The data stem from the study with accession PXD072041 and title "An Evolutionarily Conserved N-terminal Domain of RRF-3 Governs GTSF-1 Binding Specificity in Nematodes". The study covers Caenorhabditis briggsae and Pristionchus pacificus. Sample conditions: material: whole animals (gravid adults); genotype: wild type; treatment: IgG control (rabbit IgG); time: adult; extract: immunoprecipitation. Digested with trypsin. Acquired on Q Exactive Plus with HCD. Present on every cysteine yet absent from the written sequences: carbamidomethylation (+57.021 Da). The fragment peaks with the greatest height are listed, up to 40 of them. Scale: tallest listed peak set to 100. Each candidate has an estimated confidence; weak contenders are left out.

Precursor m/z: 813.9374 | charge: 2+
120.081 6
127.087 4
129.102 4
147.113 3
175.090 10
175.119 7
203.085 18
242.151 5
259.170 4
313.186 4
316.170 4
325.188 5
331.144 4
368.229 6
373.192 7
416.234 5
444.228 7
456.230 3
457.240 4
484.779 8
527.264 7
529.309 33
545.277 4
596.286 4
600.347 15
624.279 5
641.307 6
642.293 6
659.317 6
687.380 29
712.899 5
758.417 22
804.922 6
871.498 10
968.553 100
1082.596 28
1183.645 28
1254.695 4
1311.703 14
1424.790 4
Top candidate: AMLGATNPLASAPGSIR
Probability correct: 99%
Elemental formula: C69H119N21O22S
Calculated mass: 1625.8559 Da
Bond coverage: 12 of 16
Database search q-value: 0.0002
Precursor neutral mass: 1625.860 Da
Order taken from the database: A1-M2, P13-I16
Annotation:
m/z 175.090: a2
m/z 175.119: y1
m/z 203.085: b2
m/z 242.151: internal LGA
m/z 316.170: b3
m/z 325.188: internal NPL
m/z 373.192: b4
m/z 416.234: a5
m/z 444.228: b5
m/z 484.779: y10++
m/z 527.264: b6-H2O
m/z 529.309: y5
m/z 545.277: b6
m/z 600.347: y6
m/z 641.307: b7-H2O
m/z 642.293: b7-NH3
m/z 659.317: b7
m/z 687.380: y7
m/z 712.899: y15++
m/z 758.417: y8
m/z 871.498: y9
m/z 968.553: y10
m/z 1082.596: y11
m/z 1183.645: y12
m/z 1311.703: y14
m/z 1424.790: y15